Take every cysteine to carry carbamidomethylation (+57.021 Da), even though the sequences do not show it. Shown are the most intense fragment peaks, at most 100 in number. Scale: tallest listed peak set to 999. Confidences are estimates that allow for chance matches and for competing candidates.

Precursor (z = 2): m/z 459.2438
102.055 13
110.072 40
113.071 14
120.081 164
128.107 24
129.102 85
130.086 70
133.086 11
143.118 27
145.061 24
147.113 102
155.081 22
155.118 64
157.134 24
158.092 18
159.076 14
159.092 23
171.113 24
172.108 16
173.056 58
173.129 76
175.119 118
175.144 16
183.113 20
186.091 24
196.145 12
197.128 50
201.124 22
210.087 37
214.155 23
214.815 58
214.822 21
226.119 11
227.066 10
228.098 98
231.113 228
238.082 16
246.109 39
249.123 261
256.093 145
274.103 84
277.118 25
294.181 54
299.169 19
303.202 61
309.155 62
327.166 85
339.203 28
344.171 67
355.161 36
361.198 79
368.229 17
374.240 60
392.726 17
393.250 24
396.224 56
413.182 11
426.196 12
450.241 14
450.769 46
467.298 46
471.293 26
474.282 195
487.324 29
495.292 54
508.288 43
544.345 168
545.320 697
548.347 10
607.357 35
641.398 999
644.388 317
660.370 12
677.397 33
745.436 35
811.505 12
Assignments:
y(1) 175.119
y(2) 361.198
y(3) 474.282
y(4) 545.320
y(5) 644.388
y(6) 745.436
b(2) 173.056
b(3) 274.103
y(1)-17 158.092
y(2)-17 344.171
y(7)-18^2 392.726
b(3)-18 256.093
b(4)-18 355.161
b(5)-18 426.196
a(2) 145.061
a(3) 246.109
precursor-18^2 450.241
imm W 159.092
Peptide: DGTVALWR
Confidence: confident, 99%
Modified residues: none; Calculated mass: 916.4767 Da; Mass error: -3.9 ppm; Share of listed intensity explained: 35%; Precursor neutral mass: 916.473 Da; Order taken from the database: D1-G2

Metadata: Organism(s): Homo sapiens. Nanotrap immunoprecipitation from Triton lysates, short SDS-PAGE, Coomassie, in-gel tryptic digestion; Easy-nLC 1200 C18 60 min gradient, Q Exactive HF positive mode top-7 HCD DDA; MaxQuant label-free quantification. Sample conditions: strain: U2OS; material: cell lysate pull-down (bound fraction); extract: nanotrap immunoprecipitation. The protein sample was treated with trypsin for digestion. Which instrument? Q Exactive HF. Fragment m/z values are singly charged equivalents where a charge could be assigned, and as recorded otherwise.